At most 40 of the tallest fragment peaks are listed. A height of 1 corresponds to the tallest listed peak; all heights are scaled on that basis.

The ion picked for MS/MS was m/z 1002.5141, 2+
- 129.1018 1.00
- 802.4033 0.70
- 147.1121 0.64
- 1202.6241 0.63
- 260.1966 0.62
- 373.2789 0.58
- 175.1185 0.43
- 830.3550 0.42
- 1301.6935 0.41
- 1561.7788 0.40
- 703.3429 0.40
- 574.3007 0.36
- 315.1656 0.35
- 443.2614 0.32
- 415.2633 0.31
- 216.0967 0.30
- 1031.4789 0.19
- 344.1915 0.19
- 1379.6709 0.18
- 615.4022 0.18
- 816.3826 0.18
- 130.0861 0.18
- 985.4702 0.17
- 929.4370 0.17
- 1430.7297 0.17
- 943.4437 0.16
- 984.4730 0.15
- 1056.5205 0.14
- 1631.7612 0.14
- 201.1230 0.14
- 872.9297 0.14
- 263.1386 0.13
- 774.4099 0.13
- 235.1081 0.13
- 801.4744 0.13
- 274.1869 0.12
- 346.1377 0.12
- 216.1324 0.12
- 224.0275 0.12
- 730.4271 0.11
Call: KSQVMEVGGDKDDEIILK
Posterior probability: 0.99
Mods: none
Elemental formula: C85H146N22O31S
Monoisotopic mass: 2003.0245 Da
Error: -5.4 ppm
Explained intensity: 75%
Backbone bonds with an ion: 12 of 17
From protein: MKI67 FHA domain-interacting nucleolar phosphoprotein (Nifk, Q91VE6)
Organism: Mus musculus
Observed mass: 2003.014 Da
Order not shown by the fragments: K1-S2, G8-D10, K11-D12, E14-I15
Annotated peaks: 129.10 (y1-H2O); 130.09 (y1-NH3); 147.11 (y1); 216.10 (int. SQ); 216.13 (b2); 260.20 (y2); 315.17 (int. SQV); 344.19 (b3); 373.28 (y3); 415.26 (a4); 443.26 (b4); 574.30 (b5); 615.40 (y5); 703.34 (b6); 730.43 (y6); 802.40 (b7); 816.38 (b15^2+); 872.93 (b16^2+); 1031.48 (b10); 1202.62 (y11); 1301.69 (y12); 1430.73 (y13); 1561.78 (y14); 1631.76 (b15)

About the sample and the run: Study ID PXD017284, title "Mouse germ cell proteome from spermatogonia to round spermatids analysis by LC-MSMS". Species of origin: Mus musculus. Sample conditions: material: male germ cells; fraction: fraction 1. Digested with trypsin. MS instrument: Q Exactive HF | fragmentation: HCD.